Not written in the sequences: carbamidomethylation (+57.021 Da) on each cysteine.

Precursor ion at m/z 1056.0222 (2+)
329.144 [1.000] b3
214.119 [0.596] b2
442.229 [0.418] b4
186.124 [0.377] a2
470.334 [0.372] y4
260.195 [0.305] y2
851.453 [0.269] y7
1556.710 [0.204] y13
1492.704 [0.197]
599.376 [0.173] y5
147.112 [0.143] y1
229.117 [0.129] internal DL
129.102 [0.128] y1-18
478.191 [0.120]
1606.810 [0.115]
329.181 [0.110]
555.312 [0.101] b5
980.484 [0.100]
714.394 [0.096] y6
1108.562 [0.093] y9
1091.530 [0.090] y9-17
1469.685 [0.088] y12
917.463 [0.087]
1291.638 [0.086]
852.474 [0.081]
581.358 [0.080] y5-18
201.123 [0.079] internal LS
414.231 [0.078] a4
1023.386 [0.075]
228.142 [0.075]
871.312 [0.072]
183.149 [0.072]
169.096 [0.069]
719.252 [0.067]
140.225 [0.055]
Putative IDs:
  NVDLLSDM(+15.99)VQEHDEPILK - 0.99
Elemental formula: C90H147N23O33S
Calculated monoisotopic mass: 2110.0252 Da
Share of listed intensity explained: 78%
Protein match: Nucleosome assembly protein 1-like 1 (NAP1L1, P55209)
Organism: Homo sapiens
Order not shown by the fragments: N1-V2, D7-V9, Q10-E11, P15-I16

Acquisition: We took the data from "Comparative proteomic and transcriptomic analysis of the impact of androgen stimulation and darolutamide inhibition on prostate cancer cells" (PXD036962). Sample from Homo sapiens. Recorded for this sample: strain: VCaP; material: prostate cancer cell line. Enzyme used for proteolysis: trypsin. Spectra were recorded on Q Exactive Plus using HCD fragmentation.